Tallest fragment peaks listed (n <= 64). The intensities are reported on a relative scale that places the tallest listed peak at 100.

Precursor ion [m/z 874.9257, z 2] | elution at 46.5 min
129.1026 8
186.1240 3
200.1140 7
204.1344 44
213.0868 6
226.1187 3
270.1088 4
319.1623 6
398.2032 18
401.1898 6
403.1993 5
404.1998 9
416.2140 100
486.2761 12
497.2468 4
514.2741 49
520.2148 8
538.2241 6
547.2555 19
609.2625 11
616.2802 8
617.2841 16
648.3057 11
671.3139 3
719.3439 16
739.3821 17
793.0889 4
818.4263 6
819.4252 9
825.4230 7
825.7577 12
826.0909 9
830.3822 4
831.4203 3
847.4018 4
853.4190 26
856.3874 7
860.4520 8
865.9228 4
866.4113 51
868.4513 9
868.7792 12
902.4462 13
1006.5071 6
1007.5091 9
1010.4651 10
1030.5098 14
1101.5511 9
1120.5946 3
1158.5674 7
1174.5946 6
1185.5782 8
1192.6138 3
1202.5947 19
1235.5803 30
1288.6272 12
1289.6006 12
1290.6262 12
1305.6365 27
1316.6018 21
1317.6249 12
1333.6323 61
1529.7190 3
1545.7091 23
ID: (+43.01)-RNSLPQYQATMPDGK (near certain)
Modified residues: carbamylation on the N-terminus
Calculated monoisotopic mass: 1747.8312 Da
Intensity explained: 71%
Species: Homo sapiens
Labelled peaks: 129.1026 = y1-H2O | 186.1240 = y2-H2O | 200.1140 = b1 | 204.1344 = y2 | 213.0868 = int. PD | 226.1187 = int. PQ | 270.1088 = int. PDG | 319.1623 = y3 | 398.2032 = y4-H2O | 401.1898 = b3 | 416.2140 = y4 | 486.2761 = a4 | 497.2468 = b4-NH3 | 514.2741 = b4 | 547.2555 = y5 | 648.3057 = y6 | 719.3439 = y7 | 739.3821 = b6 | 830.3822 = y8-NH3 | 847.4018 = y8 | 865.9228 = precursor-H2O^2+ | 866.4113 = precursor-NH3^2+ | 902.4462 = b7 | 1010.4651 = y9 | 1030.5098 = b8 | 1101.5511 = b9 | 1174.5946 = a10 | 1185.5782 = b10-NH3 | 1202.5947 = b10 | 1235.5803 = y11 | 1305.6365 = a11 | 1316.6018 = b11-NH3 | 1333.6323 = b11 | 1545.7091 = b13

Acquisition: Origin (species): Homo sapiens. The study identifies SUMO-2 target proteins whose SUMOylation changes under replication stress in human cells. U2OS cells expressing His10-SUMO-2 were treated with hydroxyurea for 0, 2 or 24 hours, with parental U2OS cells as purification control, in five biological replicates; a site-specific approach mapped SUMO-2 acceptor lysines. Peptides were generated by digestion with trypsin. Tandem mass spectra were obtained by HCD.